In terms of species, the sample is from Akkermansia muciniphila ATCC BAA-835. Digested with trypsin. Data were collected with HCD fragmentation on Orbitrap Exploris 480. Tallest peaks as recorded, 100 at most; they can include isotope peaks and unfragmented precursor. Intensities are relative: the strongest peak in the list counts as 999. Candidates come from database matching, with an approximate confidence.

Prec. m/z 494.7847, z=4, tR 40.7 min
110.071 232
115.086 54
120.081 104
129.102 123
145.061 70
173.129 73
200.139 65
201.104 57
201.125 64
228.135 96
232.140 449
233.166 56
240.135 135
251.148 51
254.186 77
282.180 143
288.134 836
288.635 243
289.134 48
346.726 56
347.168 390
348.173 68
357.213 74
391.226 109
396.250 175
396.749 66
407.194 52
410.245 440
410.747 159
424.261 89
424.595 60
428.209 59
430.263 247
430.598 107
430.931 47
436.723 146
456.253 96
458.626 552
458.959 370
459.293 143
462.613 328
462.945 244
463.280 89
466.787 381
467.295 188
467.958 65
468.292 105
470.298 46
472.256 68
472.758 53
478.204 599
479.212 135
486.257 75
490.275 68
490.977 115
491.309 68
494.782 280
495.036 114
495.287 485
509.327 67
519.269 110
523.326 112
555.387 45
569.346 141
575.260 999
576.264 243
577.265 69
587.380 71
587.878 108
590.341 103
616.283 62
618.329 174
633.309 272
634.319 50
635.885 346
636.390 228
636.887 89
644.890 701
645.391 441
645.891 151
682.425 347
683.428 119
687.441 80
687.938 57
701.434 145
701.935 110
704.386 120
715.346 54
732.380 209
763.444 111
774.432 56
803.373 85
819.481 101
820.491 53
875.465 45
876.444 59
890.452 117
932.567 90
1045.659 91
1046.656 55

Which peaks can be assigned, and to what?
- 232.140: y2 +GR
- 347.168: y3 +D
- 478.204: y4 +M
- 575.260: y5 +P
- 288.134: y5 2+
- 803.373: y7 +DI
- 704.386: y12 2+
- 456.253: b4
- 569.346: b5 +L
- 682.425: b6 +L
- 819.481: b7 +H
- 410.245: b7 2+
- 932.567: b8 +L
- 466.787: b8 2+
- 1045.659: b9 +I
- 523.326: b9 2+
- 587.380: b10 2+ +K
- 644.890: b11 2+ +D
- 430.263: b11 3+
- 701.434: b12 2+ +I
- 467.958: b12 3+
- 635.885: b11-H2O 2+
- 490.275: precursor-H2O 4+
- 494.782: precursor 4+
- 251.148: internal LH
- 357.213: internal IKD
- 470.298: internal LIKD
- 110.071: immonium H
- 288.635: y5 2+ isotope
- 289.134: y5 2+ 2nd isotope
- 348.173: y3 isotope
- 410.747: b7 2+ isotope
- 430.598: b11 3+ isotope
- 430.931: b11 3+ 2nd isotope
- 468.292: b12 3+ isotope
- 479.212: y4 isotope
- 495.036: precursor 4+ isotope
- 576.264: y5 isotope
- 577.265: y5 2nd isotope
- 636.390: b11-H2O 2+ isotope
- 636.887: b11-H2O 2+ 2nd isotope
- 645.391: b11 2+ isotope
- 645.891: b11 2+ 2nd isotope
- 683.428: b6 isotope
- 701.935: b12 2+ isotope
- 820.491: b7 isotope
- 1046.656: b9 isotope

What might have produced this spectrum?
AIRDLLHLIKDIPMDGR
Chance of being right: 99%

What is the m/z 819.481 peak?
The signal at m/z 819.481 corresponds to b7, namely the first 7 residues (AIRDLLH), charge 1+.